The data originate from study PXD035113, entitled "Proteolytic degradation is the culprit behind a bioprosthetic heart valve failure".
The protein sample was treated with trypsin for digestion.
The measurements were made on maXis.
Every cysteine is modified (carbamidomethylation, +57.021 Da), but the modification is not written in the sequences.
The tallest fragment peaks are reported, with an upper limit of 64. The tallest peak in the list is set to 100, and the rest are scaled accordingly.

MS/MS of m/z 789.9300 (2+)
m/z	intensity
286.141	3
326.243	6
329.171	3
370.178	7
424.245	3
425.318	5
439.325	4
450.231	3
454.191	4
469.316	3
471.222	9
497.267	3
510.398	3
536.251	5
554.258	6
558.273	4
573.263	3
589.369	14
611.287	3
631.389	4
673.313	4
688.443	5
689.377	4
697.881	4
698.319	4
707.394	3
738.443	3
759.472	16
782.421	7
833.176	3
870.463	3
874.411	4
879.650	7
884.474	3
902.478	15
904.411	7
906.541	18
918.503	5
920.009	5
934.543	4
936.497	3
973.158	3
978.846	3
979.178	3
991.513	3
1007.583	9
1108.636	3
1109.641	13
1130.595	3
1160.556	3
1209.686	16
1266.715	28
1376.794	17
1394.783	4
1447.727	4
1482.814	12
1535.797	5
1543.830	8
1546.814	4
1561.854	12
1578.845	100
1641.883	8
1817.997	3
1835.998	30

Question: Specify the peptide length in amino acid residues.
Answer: It contains 15 residues.

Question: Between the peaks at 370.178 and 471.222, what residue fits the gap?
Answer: The observed gap, 101.044, agrees with the residue mass of threonine (T), 101.048.

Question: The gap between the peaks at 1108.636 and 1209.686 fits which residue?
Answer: Taking the difference yields 101.050, in agreement with threonine (T), residue mass 101.048.

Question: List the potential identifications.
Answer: PSQGTTTFAVTSILR (confident, 99%)

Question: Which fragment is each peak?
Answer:
| m/z | ion |
|---|---|
| 370.178 | b4 |
| 454.191 | b5-NH3 |
| 471.222 | b5 |
| 554.258 | b6-H2O |
| 589.369 | y5 |
| 673.313 | b7 |
| 688.443 | y6 |
| 689.377 | y13-NH3^2+ |
| 697.881 | y13^2+ |
| 759.472 | y7 |
| 874.411 | b9-NH3 |
| 906.541 | y8 |
| 1007.583 | y9 |
| 1108.636 | y10 |
| 1160.556 | b12-H2O |
| 1209.686 | y11 |
| 1266.715 | y12 |
| 1394.783 | y13 |
| 1578.845 | parent |

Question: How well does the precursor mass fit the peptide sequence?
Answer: Referenced to the computed m/z of 789.9279, the error is +2.6 ppm.

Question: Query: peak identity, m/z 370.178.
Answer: The peak at m/z 370.178 is the ion b4, which here means the first 4 residues (PSQG), charge 1+.

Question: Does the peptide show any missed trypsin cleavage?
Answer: No.

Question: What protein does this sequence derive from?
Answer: Immunoglobulin heavy constant alpha 1 (IGHA1, P01876), residues 285 to 299.